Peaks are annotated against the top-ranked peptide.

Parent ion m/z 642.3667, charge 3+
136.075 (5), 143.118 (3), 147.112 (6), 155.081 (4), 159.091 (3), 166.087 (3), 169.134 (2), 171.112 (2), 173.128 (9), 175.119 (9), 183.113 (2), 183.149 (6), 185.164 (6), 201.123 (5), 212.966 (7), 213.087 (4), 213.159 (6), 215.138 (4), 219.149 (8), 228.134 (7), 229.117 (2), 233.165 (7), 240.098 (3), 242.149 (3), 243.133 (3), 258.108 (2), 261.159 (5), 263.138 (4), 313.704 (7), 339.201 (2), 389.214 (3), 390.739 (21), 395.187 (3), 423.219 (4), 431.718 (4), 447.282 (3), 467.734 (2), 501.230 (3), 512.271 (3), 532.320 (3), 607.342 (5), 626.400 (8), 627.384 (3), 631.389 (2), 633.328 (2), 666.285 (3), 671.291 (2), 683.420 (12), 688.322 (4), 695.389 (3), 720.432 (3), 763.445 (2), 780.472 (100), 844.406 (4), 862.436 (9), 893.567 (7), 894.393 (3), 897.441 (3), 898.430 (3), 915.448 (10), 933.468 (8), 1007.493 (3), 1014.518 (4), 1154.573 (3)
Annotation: 143.118 [AV-28 internal], 155.081 [PG internal], 171.112 [AV internal], 173.128 [TV-28 internal], 175.119 [y1], 183.113 [TV-18 internal], 185.164 [VL-28 internal], 201.123 [TV internal], 213.159 [VL internal], 228.134 [VGA internal], 233.165 [LF-28 internal], 242.149 [b2], 261.159 [LF internal], 313.704 [y5(2+)], 389.214 [b3], 390.739 [y7(2+)], 447.282 [y8(2+)], 501.230 [b4-17], 626.400 [y5], 683.420 [y6], 688.322 [b6-18], 763.445 [y7-17], 780.472 [y7], 844.406 [b8-18], 862.436 [b8], 893.567 [y8], 915.448 [b9-18], 933.468 [b9], 1014.518 [b10-18]
Matches: {"QLFESTVGAVLPGPLLQR": 0.99}
Modifications: none
Elemental formula: C88H145N23O25
Monoisotopic mass: 1924.0782 Da
Backbone bonds with an ion: 9 of 17
Protein match: Glycerate kinase (GLYCTK, Q2KJF7)
Position in protein: 40-57
Species: Bos taurus

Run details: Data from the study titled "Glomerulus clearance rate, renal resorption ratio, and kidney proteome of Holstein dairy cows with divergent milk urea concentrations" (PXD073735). Organism: Bos taurus. Sample conditions: strain: German Holstein; material: kidney cortex and medulla; medium: total mixed ration, 15% crude protein. The sample was digested using trypsin. Instrument = Q Exactive HF.